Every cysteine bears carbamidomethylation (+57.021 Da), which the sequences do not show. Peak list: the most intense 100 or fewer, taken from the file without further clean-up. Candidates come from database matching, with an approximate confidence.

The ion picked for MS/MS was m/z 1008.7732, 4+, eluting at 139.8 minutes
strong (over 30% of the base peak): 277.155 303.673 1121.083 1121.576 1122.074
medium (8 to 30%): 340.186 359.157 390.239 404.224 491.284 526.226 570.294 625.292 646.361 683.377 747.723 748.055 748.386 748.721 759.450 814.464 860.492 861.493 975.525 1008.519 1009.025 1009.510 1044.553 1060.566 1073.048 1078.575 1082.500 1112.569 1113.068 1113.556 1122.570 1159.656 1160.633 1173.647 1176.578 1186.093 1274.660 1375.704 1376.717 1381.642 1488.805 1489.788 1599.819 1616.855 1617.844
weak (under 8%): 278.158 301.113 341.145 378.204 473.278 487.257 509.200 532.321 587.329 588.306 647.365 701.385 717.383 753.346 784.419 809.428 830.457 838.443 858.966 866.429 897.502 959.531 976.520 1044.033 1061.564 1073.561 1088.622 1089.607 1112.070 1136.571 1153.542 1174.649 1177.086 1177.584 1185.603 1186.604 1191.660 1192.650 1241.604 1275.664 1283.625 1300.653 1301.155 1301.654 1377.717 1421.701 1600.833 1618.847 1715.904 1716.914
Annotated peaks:
mz,ion
404.22,y3
532.32,y4
646.36,y5
759.45,y6
860.49,y7
975.53,y8
1088.62,y9
1159.66,y10
1274.66,y11
1375.70,y12
1488.81,y13
1616.86,y14
1715.90,y15
1044.03,y19++
1121.08,y21++
747.72,y21+++
1185.60,y22++
277.16,b2
390.24,b3
491.28,b4
717.38,b6
830.46,b7
1078.58,b9
1191.66,b10
1599.82,y14-NH3
1112.07,y21-H2O++
1112.57,y21-NH3++
1176.58,y22-H2O++
473.28,b4-H2O
959.53,b8-H2O
1060.57,b9-H2O
1173.65,b10-H2O
301.11,internal GNE
340.19,internal PEI
341.15,internal ETQ-H2O
359.16,internal ETQ
487.26,internal PEIF
526.23,internal PGAGNE
701.39,internal PEIFTI
278.16,b2 isotope
647.37,y5 isotope
748.06,y21+++ isotope
748.39,y21+++ 2nd isotope
748.72,y21+++ 3rd isotope
861.49,y7 isotope
976.52,y8 isotope
1061.56,b9-H2O isotope
1113.07,y21-NH3++ isotope
1121.58,y21++ isotope
1122.07,y21++ 2nd isotope
1122.57,y21++ 3rd isotope
1174.65,b10-H2O isotope
1177.09,y22-H2O++ isotope
1177.58,y22-H2O++ 2nd isotope
1275.66,y11 isotope
1376.72,y12 isotope
1377.72,y12 2nd isotope
1600.83,y14-NH3 isotope
1617.84,y14 isotope
1618.85,y14 2nd isotope
1716.91,y15 isotope
Proposed sequence: YLLTPEIFTILETQEPGAGNEVQLTDAIDTLNKTQR (confidence 99%)
Molecular formula: C178H287N45O61
Calculated mass: 4031.0739 Da
Matched intensity: 74%
Bond coverage: 23 of 35
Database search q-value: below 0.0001
Protein: UTP--glucose-1-phosphate uridylyltransferase (gluA, O66123)
Observed mass: 4031.064 Da

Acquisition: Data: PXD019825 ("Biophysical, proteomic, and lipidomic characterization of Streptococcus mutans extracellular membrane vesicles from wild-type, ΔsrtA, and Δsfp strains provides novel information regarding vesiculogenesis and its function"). Biological source: Streptococcus mutans serotype C. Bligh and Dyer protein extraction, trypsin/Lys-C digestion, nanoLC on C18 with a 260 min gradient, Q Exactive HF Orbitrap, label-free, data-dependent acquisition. Experimental condition: material: cytoplasmic membrane; medium: Terleckyj defined medium; genotype: wild type. The sample was digested using trypsin. Spectra were acquired on Q Exactive HF.